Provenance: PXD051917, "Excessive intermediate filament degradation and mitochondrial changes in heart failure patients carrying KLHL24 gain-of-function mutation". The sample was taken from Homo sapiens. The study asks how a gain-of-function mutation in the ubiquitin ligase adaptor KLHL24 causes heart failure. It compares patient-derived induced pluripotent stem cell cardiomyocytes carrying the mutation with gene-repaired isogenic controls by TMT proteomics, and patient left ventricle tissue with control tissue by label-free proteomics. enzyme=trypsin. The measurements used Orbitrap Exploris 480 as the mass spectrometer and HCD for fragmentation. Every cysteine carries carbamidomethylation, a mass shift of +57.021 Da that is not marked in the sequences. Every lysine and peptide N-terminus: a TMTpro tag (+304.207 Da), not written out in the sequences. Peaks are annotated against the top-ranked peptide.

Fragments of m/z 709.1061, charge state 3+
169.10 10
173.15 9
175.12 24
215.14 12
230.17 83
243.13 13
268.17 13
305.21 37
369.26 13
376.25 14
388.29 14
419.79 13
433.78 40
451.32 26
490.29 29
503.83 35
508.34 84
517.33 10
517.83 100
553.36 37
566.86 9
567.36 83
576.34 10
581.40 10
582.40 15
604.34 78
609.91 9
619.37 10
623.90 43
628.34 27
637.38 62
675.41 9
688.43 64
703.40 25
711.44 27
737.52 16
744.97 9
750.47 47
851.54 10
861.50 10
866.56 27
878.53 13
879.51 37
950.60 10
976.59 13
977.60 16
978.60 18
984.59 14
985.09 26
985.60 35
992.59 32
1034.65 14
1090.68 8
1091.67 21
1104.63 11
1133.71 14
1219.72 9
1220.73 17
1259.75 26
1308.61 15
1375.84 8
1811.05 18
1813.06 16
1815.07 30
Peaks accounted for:
451.32 → y1 +K
508.34 → y2 +G
637.38 → y3 +E
750.47 → y4 +L
879.51 → y5 +E
992.59 → y6 +L
1259.75 → y9 +PAV
737.52 → b1 +K
369.26 → b1 2+
866.56 → b2 +E
433.78 → b2 2+
1034.65 → b4 +PA
517.83 → b4 2+
1133.71 → b5 +V
567.36 → b5 2+
623.90 → b6 2+ +L
1375.84 → b7 +E
688.43 → b7 2+
744.97 → b8 2+ +L
619.37 → y3-H2O
861.50 → y5-H2O
169.10 → int PA
215.14 → int LE-CO
243.13 → int LE
268.17 → int PAV
305.21 → tag ion
Matches:
1) KEPAVLELEGK (confident, 99%)
Chemical formula: C78[13C]21H168N16[15N]6O27
Calculated mass: 2124.2976 Da
Mass error: -0.5 ppm
Backbone bonds with an ion: 9 of 10
Organism: Homo sapiens
Precursor neutral mass: 2124.296 Da
Order not fixed by the main ion series: P3-A4